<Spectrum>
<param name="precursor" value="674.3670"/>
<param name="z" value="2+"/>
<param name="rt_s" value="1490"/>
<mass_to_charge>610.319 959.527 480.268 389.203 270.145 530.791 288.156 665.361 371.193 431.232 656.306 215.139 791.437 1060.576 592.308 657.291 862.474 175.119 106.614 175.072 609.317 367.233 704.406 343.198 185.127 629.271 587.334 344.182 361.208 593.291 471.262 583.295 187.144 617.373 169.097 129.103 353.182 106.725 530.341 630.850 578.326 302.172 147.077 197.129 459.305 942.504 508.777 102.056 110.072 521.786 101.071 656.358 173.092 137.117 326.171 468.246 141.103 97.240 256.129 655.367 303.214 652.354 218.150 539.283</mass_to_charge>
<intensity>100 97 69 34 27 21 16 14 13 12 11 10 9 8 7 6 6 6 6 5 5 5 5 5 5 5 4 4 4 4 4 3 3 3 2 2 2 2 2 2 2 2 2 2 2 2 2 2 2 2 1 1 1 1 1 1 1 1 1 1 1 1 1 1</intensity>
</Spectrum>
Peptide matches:
1. SSLTPASSSAGVKR (confidence 0.99)
PTMs: none
Precursor error: +3.0 ppm
Order not shown by the fragments: G11-V12
Peak labels: [(141.103, "internal-PA-CO"), (147.077, "a2"), (169.097, "internal-PA"), (175.072, "b2"), (175.119, "y1"), (187.144, "internal-LT-CO"), (197.129, "internal-LT-H2O"), (215.139, "internal-LT"), (256.129, "internal-PAS"), (270.145, "b3-H2O"), (288.156, "b3"), (302.172, "internal-SLT"), (303.214, "y2"), (361.208, "a4"), (371.193, "b4-H2O"), (389.203, "b4"), (459.305, "y4"), (468.246, "b5-H2O"), (471.262, "y10-H2O++"), (480.268, "y10++"), (521.786, "y11-H2O++"), (530.341, "y5"), (530.791, "y11++"), (539.283, "b6-H2O"), (578.326, "y12-H2O++"), (587.334, "y12++"), (617.373, "y6"), (630.850, "y13++"), (665.361, "prec-H2O++"), (704.406, "y7"), (791.437, "y8"), (862.474, "y9"), (942.504, "y10-NH3"), (959.527, "y10"), (1060.576, "y11")]

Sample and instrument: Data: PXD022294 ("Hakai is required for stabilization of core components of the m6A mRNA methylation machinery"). Organism(s): Drosophila melanogaster. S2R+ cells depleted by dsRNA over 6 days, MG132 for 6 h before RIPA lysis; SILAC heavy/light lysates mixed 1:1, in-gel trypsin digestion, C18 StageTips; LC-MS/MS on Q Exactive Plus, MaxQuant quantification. Sample conditions: strain: S2R+; material: cells; silac mix: Hakai knockdown (heavy) vs lacZ control knockdown (light), forward. Peptides were produced with trypsin as the protease. Run on Q Exactive Plus, fragmented with HCD.